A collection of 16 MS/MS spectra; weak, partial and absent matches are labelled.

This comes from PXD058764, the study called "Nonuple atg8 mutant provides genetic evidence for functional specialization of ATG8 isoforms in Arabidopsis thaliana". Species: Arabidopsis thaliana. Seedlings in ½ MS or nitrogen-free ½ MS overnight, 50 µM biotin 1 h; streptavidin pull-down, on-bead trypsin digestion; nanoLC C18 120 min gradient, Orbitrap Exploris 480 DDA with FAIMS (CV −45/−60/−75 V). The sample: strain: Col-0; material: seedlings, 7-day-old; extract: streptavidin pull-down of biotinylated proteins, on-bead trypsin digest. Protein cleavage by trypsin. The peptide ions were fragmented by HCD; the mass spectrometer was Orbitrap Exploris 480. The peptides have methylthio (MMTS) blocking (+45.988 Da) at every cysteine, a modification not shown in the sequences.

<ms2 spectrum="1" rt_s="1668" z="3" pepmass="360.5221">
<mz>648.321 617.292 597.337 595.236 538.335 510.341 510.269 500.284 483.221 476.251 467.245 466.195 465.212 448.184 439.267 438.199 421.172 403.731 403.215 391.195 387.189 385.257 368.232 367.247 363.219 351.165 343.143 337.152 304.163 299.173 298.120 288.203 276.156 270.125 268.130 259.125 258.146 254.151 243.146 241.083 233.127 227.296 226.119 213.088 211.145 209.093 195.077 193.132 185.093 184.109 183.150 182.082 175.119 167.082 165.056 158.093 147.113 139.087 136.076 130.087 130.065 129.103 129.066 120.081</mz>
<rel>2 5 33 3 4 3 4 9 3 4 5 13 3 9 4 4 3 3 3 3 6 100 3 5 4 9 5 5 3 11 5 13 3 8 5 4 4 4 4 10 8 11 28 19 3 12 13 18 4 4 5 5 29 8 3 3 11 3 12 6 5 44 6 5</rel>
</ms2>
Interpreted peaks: 385.26 [y3], 597.34 [y5], 175.12 [y1], 213.09 [a2], 193.13 [y3++], 288.20 [y2], 466.20 [b4-NH3], 299.17 [y5++], 241.08 [b2], 500.28 [y4], 183.15 [internal-PL-CO], 367.25 [y3-H2O], 243.15 [internal-NK], 476.25 [y8-NH3++], 363.22 [y6++], 158.09 [y1-NH3], 483.22 [b4], 368.23 [y3-NH3], 211.15 [internal-PL], 465.21 [b4-H2O]
Call: (-18.01)-EENKPDPLR
Reliability: 0.70

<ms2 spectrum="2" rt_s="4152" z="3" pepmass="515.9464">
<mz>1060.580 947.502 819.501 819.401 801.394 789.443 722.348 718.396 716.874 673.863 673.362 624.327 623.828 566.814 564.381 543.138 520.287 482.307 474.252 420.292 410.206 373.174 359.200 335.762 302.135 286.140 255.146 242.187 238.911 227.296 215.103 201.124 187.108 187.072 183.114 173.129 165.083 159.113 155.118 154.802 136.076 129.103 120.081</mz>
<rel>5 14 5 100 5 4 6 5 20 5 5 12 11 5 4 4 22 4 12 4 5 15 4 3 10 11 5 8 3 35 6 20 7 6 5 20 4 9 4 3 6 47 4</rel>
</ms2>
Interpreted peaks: 819.40 [y7], 520.29 [y4], 173.13 [a2], 201.12 [b2], 716.87 [y13++], 373.17 [internal-SVDA], 947.50 [y8], 474.25 [y8++], 624.33 [y11++ isotope], 623.83 [y11++], 286.14 [internal-VDA], 302.14 [internal-SVD], 159.11 [internal-SV-CO], 242.19 [internal-LK], 187.11 [internal-SV], 215.10 [internal-VD], 187.07 [internal-DA], 722.35 [y6], 410.21 [y7++], 255.15 [y2-NH3], 1060.58 [y9], 673.86 [y12++ isotope], 673.36 [y12++], 801.39 [y7-H2O], 183.11 [b2-H2O], 120.08 [Imm-F]
Call: ISVDALKPSDTFPR
Reliability: 0.99
Cleavages seen: 8 of 13
Termini: one end was not made by the enzyme

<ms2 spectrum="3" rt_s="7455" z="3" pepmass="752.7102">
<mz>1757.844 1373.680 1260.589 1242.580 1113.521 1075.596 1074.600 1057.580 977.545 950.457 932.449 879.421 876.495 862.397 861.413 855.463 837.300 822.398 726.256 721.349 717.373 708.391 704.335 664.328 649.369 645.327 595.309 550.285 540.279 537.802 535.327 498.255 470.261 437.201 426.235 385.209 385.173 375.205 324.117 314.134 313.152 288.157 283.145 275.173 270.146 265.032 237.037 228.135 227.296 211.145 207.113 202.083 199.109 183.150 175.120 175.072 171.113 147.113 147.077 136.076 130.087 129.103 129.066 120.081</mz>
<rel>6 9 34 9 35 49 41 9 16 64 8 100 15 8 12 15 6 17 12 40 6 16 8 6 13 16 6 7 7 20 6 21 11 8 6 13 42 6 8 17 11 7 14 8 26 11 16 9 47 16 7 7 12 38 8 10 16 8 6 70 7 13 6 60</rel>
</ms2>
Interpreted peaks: 879.42 [y8], 136.08 [Imm-Y], 950.46 [y9], 120.08 [Imm-F], 385.17 [internal-PTDA], 721.35 [y6], 183.15 [internal-LP-CO], 1113.52 [y10], 1260.59 [y11], 270.15 [b3-H2O], 498.26 [internal-PTDAI], 822.40 [y7], 314.13 [internal-PTD], 211.15 [internal-LP], 645.33 [internal-PTDAIF], 171.11 [internal-PT-CO], 385.21 [b4], 199.11 [internal-PT], 861.41 [y8-H2O], 175.07 [b2], 1242.58 [y11-H2O], 228.14 [internal-NL], 1373.68 [y12], 862.40 [y8-NH3], 324.12 [y2], 932.45 [y9-H2O], 437.20 [y3], 175.12 [y1], 288.16 [b3], 550.29 [y4], 595.31 [internal-PIPTDA], 1757.84 [y16], 147.08 [a2], 664.33 [y5], 129.07 [internal-AG]
Call: SSLPIPTDAIFYAGTGNLLCR selected as M+1
Reliability: 0.99
Cleavages seen: 16 of 20

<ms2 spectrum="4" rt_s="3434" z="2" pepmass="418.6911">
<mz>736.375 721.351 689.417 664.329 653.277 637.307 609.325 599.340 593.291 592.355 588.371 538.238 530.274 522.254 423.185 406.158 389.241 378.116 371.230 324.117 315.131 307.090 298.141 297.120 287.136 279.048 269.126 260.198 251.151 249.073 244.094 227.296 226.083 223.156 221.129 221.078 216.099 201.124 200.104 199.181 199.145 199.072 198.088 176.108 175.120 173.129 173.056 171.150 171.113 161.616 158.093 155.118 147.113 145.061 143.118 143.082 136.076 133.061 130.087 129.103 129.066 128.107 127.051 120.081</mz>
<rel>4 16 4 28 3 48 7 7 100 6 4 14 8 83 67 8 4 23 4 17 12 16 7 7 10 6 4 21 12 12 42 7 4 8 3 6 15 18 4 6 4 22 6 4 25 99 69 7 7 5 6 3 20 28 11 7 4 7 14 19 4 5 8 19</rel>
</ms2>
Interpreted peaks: 593.29 [y5], 522.25 [y4], 173.06 [b2], 423.19 [y3], 244.09 [b3], 664.33 [y6], 145.06 [a2], 175.12 [y1], 324.12 [y2], 721.35 [y7], 307.09 [y2-NH3], 216.10 [a3], 315.13 [b4], 249.07 [internal-VC], 143.12 [internal-AV-CO], 287.14 [a4], 406.16 [y3-NH3], 143.08 [internal-AA], 297.12 [b4-H2O], 171.11 [internal-AV], 171.15 [internal-VV-CO], 221.08 [internal-VC-CO], 158.09 [y1-NH3], 200.10 [internal-GAA], 226.08 [b3-H2O], 129.07 [internal-GA], 199.15 [internal-VV]
Call: N(+0.98)GAAVVCR
Reliability: 0.99
Cleavages seen: 7 of 7

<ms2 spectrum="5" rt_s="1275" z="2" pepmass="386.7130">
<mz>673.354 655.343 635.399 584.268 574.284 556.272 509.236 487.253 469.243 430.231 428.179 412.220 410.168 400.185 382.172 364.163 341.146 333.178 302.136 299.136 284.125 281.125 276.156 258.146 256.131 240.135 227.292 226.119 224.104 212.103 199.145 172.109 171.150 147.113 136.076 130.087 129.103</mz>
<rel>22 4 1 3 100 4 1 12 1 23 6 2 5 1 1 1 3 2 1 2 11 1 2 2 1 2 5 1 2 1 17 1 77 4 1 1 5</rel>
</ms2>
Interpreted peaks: 574.28 [y6], 171.15 [a2], 430.23 [y4], 673.35 [y7], 199.15 [b2], 487.25 [y5], 284.13 [internal-PGE], 129.10 [y1-H2O], 556.27 [y6-H2O], 655.34 [y7-H2O], 147.11 [y1], 341.15 [internal-GPGE], 412.22 [y4-H2O], 333.18 [y3], 258.15 [y2-H2O], 276.16 [y2], 299.14 [internal-SGPG], 130.09 [y1-NH3], 212.10 [internal-GPG], 469.24 [y5-H2O]
Call: VVSGPGEK
Reliability: 0.99
Cleavages seen: 7 of 7

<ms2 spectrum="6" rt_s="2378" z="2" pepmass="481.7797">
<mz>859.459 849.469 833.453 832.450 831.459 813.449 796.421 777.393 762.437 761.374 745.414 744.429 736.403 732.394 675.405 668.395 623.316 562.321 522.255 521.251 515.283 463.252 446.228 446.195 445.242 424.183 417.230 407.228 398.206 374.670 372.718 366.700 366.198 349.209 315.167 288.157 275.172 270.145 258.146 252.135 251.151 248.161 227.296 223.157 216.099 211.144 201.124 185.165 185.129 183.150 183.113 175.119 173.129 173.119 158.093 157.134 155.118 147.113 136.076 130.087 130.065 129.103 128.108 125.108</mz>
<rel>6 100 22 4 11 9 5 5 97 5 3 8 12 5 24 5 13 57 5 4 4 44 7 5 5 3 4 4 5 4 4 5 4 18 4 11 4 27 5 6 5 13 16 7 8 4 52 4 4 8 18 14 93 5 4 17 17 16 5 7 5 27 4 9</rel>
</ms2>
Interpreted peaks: 849.47 [y8], 762.44 [y7], 173.13 [a2], 562.32 [y5], 201.12 [b2], 463.25 [y4], 129.10 [y1-H2O], 270.15 [b3-H2O], 675.41 [y6], 183.11 [b2-H2O], 349.21 [y3], 147.11 [y1], 248.16 [y2], 831.46 [y8-H2O], 288.16 [b3], 744.43 [y7-H2O], 216.10 [internal-NT], 130.09 [y1-NH3], 446.23 [y4-NH3], 445.24 [y4-H2O], 372.72 [y7-H2O++], 315.17 [internal-VNT], 832.45 [y8-NH3], 745.41 [y7-NH3]
Call: LSSLVNTTK
Reliability: 0.99
Cleavages seen: 8 of 8

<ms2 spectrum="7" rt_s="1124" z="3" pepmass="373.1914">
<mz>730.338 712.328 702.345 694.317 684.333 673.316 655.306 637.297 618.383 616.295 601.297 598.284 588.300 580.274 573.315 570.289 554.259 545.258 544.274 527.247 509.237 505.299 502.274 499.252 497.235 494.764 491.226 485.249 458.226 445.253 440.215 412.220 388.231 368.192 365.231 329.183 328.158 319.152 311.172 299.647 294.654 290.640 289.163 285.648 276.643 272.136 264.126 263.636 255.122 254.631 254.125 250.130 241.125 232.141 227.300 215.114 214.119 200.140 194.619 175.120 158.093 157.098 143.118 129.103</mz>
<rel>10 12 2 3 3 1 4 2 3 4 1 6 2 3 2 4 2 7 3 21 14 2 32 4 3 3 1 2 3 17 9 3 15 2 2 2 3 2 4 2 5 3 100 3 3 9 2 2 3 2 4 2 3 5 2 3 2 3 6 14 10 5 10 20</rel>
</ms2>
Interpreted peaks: 289.16 [y3], 502.27 [y6], 527.25 [b5-H2O], 129.10 [internal-GV-CO], 445.25 [y5], 388.23 [y4], 175.12 [y1], 712.33 [b8-H2O], 158.09 [y1-NH3], 730.34 [b8], 272.14 [y3-NH3], 440.22 [b4-H2O], 545.26 [b5], 194.62 [y4++], 598.28 [b6-H2O], 157.10 [internal-GV], 232.14 [y2], 311.17 [b3-H2O], 655.31 [b7-H2O], 616.30 [b6], 494.76 [y11++], 458.23 [b4], 200.14 [internal-GK(+14.02)], 215.11 [y2-NH3], 328.16 [b7-H2O++], 588.30 [a6], 299.65 [b6-H2O++], 214.12 [internal-GGV], 329.18 [b3], 702.35 [a8], 485.25 [y6-NH3], 573.32 [y7], 264.13 [b5-H2O++], 673.32 [b7]
Call: EGK(+14.02)ESAGGVGGR
Reliability: 0.85
Cleavages seen: 10 of 11

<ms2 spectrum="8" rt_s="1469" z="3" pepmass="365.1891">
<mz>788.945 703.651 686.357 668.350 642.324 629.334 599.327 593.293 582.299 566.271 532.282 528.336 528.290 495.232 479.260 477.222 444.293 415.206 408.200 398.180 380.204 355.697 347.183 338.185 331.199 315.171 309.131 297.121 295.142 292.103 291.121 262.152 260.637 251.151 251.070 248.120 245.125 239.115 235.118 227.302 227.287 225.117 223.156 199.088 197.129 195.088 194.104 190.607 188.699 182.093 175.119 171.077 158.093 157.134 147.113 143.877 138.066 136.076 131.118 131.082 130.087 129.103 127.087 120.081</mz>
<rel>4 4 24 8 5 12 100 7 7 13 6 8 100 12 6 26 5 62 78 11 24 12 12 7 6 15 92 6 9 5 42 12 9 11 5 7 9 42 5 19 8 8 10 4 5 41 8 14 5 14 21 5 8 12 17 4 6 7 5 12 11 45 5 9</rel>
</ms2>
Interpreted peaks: 528.29 [y4], 599.33 [y5], 309.13 [b3], 408.20 [b4], 415.21 [y3], 291.12 [b3-H2O], 239.12 [b5-H2O++], 195.09 [b2], 477.22 [b5-H2O], 380.20 [a4], 686.36 [y6], 175.12 [y1], 566.27 [b6], 262.15 [y2], 495.23 [b5], 398.18 [y3-NH3], 245.13 [y2-NH3], 668.35 [y6-H2O], 158.09 [y1-NH3], 582.30 [y5-NH3], 338.19 [internal-ALH(+15.99)], 248.12 [b5++], 292.10 [b3-NH3]
Call: HGNVSALH(+15.99)SR
Reliability: 0.90
Cleavages seen: 8 of 9

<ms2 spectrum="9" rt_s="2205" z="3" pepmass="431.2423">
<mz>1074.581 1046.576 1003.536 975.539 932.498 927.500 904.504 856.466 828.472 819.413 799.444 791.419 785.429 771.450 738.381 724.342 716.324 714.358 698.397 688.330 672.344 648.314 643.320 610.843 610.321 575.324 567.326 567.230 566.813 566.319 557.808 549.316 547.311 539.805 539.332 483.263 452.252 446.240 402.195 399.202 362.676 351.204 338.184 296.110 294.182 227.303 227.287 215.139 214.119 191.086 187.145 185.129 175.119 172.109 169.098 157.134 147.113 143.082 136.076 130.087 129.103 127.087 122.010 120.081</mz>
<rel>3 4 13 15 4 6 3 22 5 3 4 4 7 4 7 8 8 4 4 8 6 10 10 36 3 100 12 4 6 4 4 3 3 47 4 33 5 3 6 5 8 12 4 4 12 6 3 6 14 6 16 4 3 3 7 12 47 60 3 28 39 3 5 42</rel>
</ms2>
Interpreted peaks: 575.32 [y12++], 143.08 [b2], 539.81 [y11++], 147.11 [y1], 120.08 [Imm-F], 129.10 [y1-H2O], 610.84 [y13++], 483.26 [y10++], 130.09 [y1-NH3], 214.12 [b3], 294.18 [y2], 351.20 [y3], 157.13 [internal-AL-CO], 738.38 [y8], 566.81 [y12-NH3++], 452.25 [y4], 185.13 [internal-AL], 566.32 [y12-H2O++], 610.32 [y6], 446.24 [y9-NH3++]
Call: AAALGR(+14.02)GAASTGFK
Reliability: 0.85
Cleavages seen: 10 of 13

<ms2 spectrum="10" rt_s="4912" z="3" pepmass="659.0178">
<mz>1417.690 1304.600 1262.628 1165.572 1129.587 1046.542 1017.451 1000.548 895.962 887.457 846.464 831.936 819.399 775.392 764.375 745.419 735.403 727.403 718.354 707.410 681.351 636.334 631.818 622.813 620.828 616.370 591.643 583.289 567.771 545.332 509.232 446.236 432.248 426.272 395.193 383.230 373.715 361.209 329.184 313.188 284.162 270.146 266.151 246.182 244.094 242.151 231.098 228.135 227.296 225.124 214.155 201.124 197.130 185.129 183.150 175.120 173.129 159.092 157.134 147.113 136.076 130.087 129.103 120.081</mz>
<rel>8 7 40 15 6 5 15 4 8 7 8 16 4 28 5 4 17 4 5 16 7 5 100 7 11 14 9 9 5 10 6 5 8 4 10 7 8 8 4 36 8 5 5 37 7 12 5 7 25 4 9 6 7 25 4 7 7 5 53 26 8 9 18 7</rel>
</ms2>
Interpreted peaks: none made
Call: no peptide assigned

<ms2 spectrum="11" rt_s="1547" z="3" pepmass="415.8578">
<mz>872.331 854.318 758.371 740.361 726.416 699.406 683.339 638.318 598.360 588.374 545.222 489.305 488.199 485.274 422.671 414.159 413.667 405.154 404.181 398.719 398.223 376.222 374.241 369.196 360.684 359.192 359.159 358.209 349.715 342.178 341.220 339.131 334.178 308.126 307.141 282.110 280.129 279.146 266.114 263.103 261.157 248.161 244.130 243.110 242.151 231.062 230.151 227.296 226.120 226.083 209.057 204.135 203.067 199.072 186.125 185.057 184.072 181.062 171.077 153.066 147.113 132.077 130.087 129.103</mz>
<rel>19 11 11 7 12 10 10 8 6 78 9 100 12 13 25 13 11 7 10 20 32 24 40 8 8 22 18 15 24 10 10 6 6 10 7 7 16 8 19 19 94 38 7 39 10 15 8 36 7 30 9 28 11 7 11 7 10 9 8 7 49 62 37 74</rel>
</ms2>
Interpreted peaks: 261.16 [y3], 129.10 [y1-H2O], 147.11 [y1], 374.24 [y4], 130.09 [y1-NH3], 204.14 [y2], 872.33 [b8], 359.16 [b3], 485.27 [y5], 488.20 [b4], 758.37 [y8], 186.13 [y2-H2O], 854.32 [b8-H2O], 683.34 [y7-H2O], 545.22 [b5], 171.08 [b3-H2O++], 244.13 [b2], 226.12 [b2-H2O], 740.36 [y8-H2O]
Call: KDDEGESE(-18.01)LGGK
Reliability: 0.45
Close rivals: KDDEGES(-18.01)ELGGK (confidence 0.25); KDDEGE(-18.01)SELGGK (confidence 0.20)

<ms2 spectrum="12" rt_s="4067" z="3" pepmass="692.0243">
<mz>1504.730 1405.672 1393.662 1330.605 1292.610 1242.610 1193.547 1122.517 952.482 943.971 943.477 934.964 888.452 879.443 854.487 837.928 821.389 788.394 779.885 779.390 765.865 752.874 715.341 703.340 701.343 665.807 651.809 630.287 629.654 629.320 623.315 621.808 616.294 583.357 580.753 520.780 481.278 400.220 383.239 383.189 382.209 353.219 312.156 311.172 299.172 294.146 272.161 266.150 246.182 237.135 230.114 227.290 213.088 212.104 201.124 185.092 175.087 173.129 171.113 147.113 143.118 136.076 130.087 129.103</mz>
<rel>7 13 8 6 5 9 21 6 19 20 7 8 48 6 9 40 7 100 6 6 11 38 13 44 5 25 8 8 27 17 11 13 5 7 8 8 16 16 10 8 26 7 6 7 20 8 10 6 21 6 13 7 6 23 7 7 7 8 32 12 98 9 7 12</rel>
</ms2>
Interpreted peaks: 788.39 [y14++], 143.12 [a2], 888.45 [y16++], 703.34 [y12++], 837.93 [y15++], 752.87 [y13++], 171.11 [b2], 382.21 [b4-H2O], 212.10 [internal-QT-H2O], 246.18 [y2], 299.17 [b3], 943.97 [y17-NH3++], 952.48 [y17++], 481.28 [b5-H2O], 400.22 [b4], 230.11 [internal-QT], 621.81 [y11++], 1405.67 [y12], 129.10 [y1-H2O], 147.11 [y1], 272.16 [internal-TVA], 383.24 [y3], 1242.61 [y11], 136.08 [Imm-Y], 854.49 [y7], 520.78 [y9++], 383.19 [b4-NH3], 173.13 [internal-TV-CO], 943.48 [y17-H2O++], 201.12 [internal-TV], 1504.73 [y13], 583.36 [y5], 130.09 [y1-NH3], 779.89 [y14-NH3++], 779.39 [y14-H2O++], 237.14 [internal-HV], 879.44 [y16-H2O++]
Call: GIQTVAVYSDADRDSLHVK
Reliability: 0.99
Cleavages seen: 13 of 18
Termini: one end was not made by the enzyme

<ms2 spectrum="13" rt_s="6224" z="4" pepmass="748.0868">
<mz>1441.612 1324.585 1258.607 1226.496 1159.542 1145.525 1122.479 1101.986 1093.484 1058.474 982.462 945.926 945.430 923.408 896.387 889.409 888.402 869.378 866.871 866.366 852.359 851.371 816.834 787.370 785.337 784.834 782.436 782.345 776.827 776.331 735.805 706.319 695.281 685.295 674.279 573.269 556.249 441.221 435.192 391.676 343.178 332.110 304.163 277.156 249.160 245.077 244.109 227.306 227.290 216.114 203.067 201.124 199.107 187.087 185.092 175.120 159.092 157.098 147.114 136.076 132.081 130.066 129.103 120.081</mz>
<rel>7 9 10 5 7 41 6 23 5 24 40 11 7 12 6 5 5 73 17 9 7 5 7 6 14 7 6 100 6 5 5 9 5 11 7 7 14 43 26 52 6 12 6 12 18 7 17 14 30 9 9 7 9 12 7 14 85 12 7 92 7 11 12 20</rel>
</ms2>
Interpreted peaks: 782.35 [y6], 136.08 [Imm-Y], 159.09 [Imm-W], 869.38 [y7], 391.68 [y6++], 441.22 [y3], 1145.53 [y9], 982.46 [y8], 435.19 [y7++], 1058.47 [y17++], 1101.99 [y18++], 120.08 [Imm-F], 249.16 [internal-YI-CO], 244.11 [internal-GW], 556.25 [y4], 175.12 [y1], 277.16 [internal-YI], 129.10 [a2], 332.11 [internal-SDE], 157.10 [b2], 685.30 [y5], 1258.61 [y10], 216.11 [internal-GW-CO], 203.07 [internal-SD], 201.12 [internal-IS], 573.27 [y9++], 245.08 [internal-DE], 185.09 [internal-SP], 674.28 [b6], 852.36 [y7-NH3], 1122.48 [b10], 787.37 [b7], 343.18 [b3], 304.16 [y2], 851.37 [y7-H2O], 1093.48 [y18-NH3++], 695.28 [internal-PE(+21.98)NGFQ]
Call: VGWSDEISPENGFQYIYLSPEDHER with a sodium ion in place of a proton (+21.982 Da) (unlocalised)
Reliability: 0.90

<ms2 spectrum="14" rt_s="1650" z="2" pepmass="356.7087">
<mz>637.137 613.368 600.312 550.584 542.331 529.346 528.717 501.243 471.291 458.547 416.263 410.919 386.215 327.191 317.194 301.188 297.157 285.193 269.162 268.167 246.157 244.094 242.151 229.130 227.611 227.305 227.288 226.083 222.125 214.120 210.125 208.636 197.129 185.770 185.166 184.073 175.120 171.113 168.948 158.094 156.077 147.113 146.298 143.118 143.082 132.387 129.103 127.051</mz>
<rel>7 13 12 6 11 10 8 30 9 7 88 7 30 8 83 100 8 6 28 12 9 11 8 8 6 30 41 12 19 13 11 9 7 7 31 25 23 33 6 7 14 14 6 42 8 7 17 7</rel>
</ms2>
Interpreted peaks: 416.26 [y4], 317.19 [y3], 269.16 [a4], 184.07 [b3], 175.12 [y1], 156.08 [a3], 529.35 [y5], 208.64 [y4++], 246.16 [y2], 242.15 [internal-VAA], 297.16 [b4], 229.13 [y2-NH3], 127.05 [b2], 158.09 [y1-NH3]
Call: GS(-18.01)GIVAAR
Reliability: 0.85
Cleavages seen: 6 of 7

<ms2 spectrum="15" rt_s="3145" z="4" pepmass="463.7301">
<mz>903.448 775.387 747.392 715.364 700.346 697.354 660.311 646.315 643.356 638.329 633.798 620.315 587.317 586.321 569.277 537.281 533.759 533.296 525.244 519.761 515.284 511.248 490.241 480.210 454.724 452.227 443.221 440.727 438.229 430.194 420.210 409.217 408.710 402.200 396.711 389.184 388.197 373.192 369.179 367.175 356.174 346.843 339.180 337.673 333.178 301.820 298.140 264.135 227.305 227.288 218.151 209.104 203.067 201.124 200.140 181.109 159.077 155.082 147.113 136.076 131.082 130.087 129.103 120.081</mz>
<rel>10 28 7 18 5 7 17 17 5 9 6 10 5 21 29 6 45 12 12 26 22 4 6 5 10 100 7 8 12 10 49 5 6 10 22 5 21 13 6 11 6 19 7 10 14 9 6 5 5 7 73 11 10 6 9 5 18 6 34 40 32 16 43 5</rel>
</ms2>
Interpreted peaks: 452.23 [b9++], 218.15 [y2], 420.21 [y4], 533.76 [b10++], 129.10 [y1-H2O], 136.08 [Imm-Y], 147.11 [y1], 131.08 [a2], 569.28 [b11++], 775.39 [b8], 515.28 [y5-H2O], 388.20 [b8++], 586.32 [y6-H2O], 159.08 [b2], 715.36 [y7], 660.31 [b13++], 130.09 [y1-NH3], 333.18 [y3], 533.30 [y5], 525.24 [b6], 367.18 [b4], 209.10 [internal-AH], 903.45 [b9], 402.20 [y4-H2O], 620.32 [b7-H2O], 203.07 [internal-SD], 638.33 [b7], 200.14 [y2-H2O], 301.82 [b9+++], 339.18 [a4], 697.35 [y7-H2O], 747.39 [a8], 201.12 [y2-NH3], 356.17 [b10+++], 181.11 [internal-AH-CO]
Call: SAAHASLHQYAE(-18.01)ALSDAK
Reliability: 0.20
Close rivals: SAAHASLHQYAEALS(-18.01)DAK (confidence 0.10)

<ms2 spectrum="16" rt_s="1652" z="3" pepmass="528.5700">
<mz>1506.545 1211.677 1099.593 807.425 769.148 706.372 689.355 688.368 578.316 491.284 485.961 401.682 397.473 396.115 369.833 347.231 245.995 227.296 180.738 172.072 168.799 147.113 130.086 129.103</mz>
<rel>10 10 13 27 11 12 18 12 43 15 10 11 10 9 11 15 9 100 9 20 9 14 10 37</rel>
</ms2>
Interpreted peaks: 578.32 [y6], 129.10 [y1-H2O], 807.43 [y8], 172.07 [b2], 689.36 [y7-NH3], 347.23 [y3], 491.28 [y5], 147.11 [y1], 706.37 [y7], 688.37 [y7-H2O], 130.09 [y1-NH3]
Call: NGDGSMSQTQSGSTVK
Reliability: 0.90
Cleavages seen: 7 of 15
Protein match: Protease 1 (P15636)
Taxon: Achromobacter lyticus
Termini: one end was not made by the enzyme